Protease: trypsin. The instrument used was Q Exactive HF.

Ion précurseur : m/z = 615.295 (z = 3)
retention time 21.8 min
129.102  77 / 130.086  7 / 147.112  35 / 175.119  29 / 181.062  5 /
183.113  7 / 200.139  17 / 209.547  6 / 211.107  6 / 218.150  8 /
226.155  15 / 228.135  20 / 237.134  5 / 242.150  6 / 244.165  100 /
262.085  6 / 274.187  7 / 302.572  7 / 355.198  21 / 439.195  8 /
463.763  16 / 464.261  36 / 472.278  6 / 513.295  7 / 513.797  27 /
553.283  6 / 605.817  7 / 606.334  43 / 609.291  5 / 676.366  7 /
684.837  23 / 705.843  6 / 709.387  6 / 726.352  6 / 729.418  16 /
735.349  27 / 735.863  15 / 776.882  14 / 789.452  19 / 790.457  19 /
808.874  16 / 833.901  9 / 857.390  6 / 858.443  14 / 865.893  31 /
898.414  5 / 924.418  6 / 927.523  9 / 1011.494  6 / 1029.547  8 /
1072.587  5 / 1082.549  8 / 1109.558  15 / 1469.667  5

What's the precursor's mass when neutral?
1842.863 Da, where the mass equals 3 times (m/z − 1.00728).

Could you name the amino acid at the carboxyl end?
The residue is lysine (K).

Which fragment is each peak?
147.112 [y1 +K]; 244.165 [y2 +P]; 472.278 [y4 +VE]; 729.418 [y7 +TGV]; 858.443 [y8 +E]; 1109.558 [y10 +NH]; 684.837 [y12^2+ +C[+57.0215]V]; 735.349 [y13^2+ +T]; 808.874 [y14^2+ +M[+15.9949]]; 865.893 [y15^2+ +N]; 228.135 [b2 +IN]; 129.102 [y1-18]; 130.086 [y1-17]; 226.155 [y2-18]; 355.198 [y3-18]; 726.352 [y13-18^2+]; 833.901 [y15-64^2+]; 857.390 [y15-17^2+]; 211.107 [b2-17]; 200.139 [a2]; 609.291 [p-18^3+]; 262.085 [NM[+15.9949] internal]

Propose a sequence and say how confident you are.
1) INM[+15.9949]TC[+57.0215]VNHETGVVEPK 99%

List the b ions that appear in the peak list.
b2.

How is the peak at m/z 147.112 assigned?
What appears at m/z 147.112 is y1, namely the last residue (K), charge 1+.

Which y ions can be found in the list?
y1, y2, y4, y7, y8, y10, y12, y13, y14 and y15.